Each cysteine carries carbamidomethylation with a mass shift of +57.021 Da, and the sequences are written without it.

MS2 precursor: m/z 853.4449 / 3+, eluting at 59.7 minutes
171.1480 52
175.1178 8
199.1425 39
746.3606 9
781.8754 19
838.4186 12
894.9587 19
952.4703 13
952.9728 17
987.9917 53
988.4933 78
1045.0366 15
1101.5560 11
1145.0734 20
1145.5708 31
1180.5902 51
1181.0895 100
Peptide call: VVASNIADIIAGREPSATYTPGAER (strong, 90%)
Modified residues: none; Formula: C110H180N32O38; Calculated monoisotopic mass: 2557.3136 Da; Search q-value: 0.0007; Neutral mass: 2557.313 Da
Fragment ions:
| m/z | ion |
|---|---|
| 171.1480 | a2 |
| 175.1178 | y1 |
| 199.1425 | b2 |
| 746.3606 | y14(2+) |
| 781.8754 | y15(2+) |
| 838.4186 | y16(2+) |
| 894.9587 | y17(2+) |
| 952.4703 | y18(2+) |
| 952.9728 | y18(2+) 13C |
| 987.9917 | y19(2+) |
| 988.4933 | y19(2+) 13C |
| 1101.5560 | y21(2+) |
| 1145.0734 | y22(2+) |
| 1145.5708 | y22(2+) 13C |
| 1180.5902 | y23(2+) |
| 1181.0895 | y23(2+) 13C |

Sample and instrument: The sample: organism: Homo sapiens; material: dental calculus (archaeological); extract: SP3 protein extraction, trypsin digest. Enzymatic digestion was performed using trypsin. The instrument in this experiment was Q Exactive.